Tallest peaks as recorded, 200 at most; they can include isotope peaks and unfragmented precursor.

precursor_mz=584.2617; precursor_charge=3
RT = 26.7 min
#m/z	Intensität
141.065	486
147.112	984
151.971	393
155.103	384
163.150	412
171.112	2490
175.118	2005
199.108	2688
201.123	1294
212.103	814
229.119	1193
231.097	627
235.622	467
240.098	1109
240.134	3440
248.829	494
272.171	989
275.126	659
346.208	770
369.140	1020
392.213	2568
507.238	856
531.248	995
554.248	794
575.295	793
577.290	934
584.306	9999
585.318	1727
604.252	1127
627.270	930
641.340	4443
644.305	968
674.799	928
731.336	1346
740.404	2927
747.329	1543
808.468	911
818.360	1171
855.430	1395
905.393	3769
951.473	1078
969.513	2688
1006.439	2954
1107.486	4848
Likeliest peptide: GTVEEQTTSSSHDTGSK
Reliability: 99%
Modifications: none; Chemical formula: C68H111N21O33; Theoretical neutral mass: 1749.7653 Da; Observed mass: 1749.763 Da; Stretches of unproven order: G1-V3, E4-Q6, T14-S16
Fragment assignments: 141.065 b2-H2O+; 147.112 y1+; 201.123 int(TV); 229.119 int(VE); 240.134 b3-H2O+; 392.213 y4+; 507.238 y5+; 554.248 y11++; 644.305 y6+; 731.336 y7+; 747.329 y14++; 818.360 y8+; 905.393 y9+; 1006.439 y10+; 1107.486 b11+

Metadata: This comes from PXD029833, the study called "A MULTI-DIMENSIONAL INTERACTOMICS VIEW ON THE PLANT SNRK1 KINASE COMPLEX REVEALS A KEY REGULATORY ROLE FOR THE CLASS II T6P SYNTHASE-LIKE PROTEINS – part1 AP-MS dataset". Material from Arabidopsis thaliana was analysed. Enzyme: trypsin.